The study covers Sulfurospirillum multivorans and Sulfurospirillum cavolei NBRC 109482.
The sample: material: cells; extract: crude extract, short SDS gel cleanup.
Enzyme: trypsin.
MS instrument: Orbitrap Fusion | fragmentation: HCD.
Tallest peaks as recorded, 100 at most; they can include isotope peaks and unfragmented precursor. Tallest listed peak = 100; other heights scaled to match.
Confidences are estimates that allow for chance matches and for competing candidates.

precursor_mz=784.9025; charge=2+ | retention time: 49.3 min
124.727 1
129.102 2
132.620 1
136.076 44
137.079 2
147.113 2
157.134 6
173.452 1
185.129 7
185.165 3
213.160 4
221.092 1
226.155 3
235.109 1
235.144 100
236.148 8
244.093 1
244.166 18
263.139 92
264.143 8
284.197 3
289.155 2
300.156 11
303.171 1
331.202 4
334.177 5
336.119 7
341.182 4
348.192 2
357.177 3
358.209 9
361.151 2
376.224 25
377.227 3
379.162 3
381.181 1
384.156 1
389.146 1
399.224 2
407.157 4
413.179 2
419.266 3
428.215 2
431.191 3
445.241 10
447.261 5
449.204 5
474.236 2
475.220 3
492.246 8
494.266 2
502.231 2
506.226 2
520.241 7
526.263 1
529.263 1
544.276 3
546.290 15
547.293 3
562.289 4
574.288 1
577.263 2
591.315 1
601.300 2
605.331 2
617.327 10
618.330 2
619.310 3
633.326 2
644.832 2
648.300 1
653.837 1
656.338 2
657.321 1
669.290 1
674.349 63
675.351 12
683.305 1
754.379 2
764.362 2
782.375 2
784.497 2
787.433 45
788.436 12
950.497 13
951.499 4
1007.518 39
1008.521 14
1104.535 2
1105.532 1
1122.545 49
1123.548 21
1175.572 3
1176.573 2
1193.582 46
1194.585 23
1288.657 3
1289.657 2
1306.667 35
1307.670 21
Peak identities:
- 147.113: y1 +K
- 244.166: y2 +P
- 358.209: y3 +N
- 445.241: y4 +S
- 546.290: y5 +T
- 617.327: y6 +A
- 674.349: y7 +G
- 787.433: y8 +L
- 950.497: y9 +Y
- 1007.518: y10 +G
- 1122.545: y11 +D
- 1193.582: y12 +A
- 1306.667: y13 +L
- 653.837: y13^2+
- 263.139: b2 +YV
- 376.224: b3 +L
- 447.261: b4 +A
- 562.289: b5 +D
- 619.310: b6 +G
- 782.375: b7 +Y
- 129.102: y1-H2O
- 226.155: y2-H2O
- 341.182: y3-NH3
- 428.215: y4-NH3
- 529.263: y5-NH3
- 656.338: y7-H2O
- 657.321: y7-NH3
- 1104.535: y11-H2O
- 1175.572: y12-H2O
- 1288.657: y13-H2O
- 644.832: y13-H2O^2+
- 544.276: b5-H2O
- 601.300: b6-H2O
- 764.362: b7-H2O
- 235.144: a2
- 419.266: a4
- 591.315: a6
- 754.379: a7
- 157.134: internal LA-CO
- 185.129: internal LA
- 185.165: internal VL-CO
- 213.160: internal VL
- 221.092: internal GY
- 244.093: internal ADG
- 284.197: internal VLA
- 300.156: internal LAD
- 334.177: internal GYL
- 336.119: internal DGY
- 357.177: internal LADG
- 399.224: internal VLAD
- 407.157: internal ADGY
- 449.204: internal DGYL
- 136.076: imm. Y
- 137.079: imm. Y isotope
- 236.148: a2 isotope
- 264.143: b2 isotope
- 377.227: b3 isotope
- 547.293: y5 isotope
- 618.330: y6 isotope
- 675.351: y7 isotope
- 788.436: y8 isotope
- 951.499: y9 isotope
- 1008.521: y10 isotope
- 1105.532: y11-H2O isotope
- 1123.548: y11 isotope
- 1176.573: y12-H2O isotope
- 1194.585: y12 isotope
- 1289.657: y13-H2O isotope
- 1307.670: y13 isotope
Interpretation: YVLADGYLGATSNPK - 0.99
Modified residues: none | Molecular formula: C71H109N17O23 | Theoretical neutral mass: 1567.7882 Da | Explained intensity: 93% | Backbone bonds with an ion: 13 of 14 | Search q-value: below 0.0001 | From protein: Outer membrane porin (SMUL_0636, A0AA86AJX8) | Residues whose order the peaks leave open: Y1-V2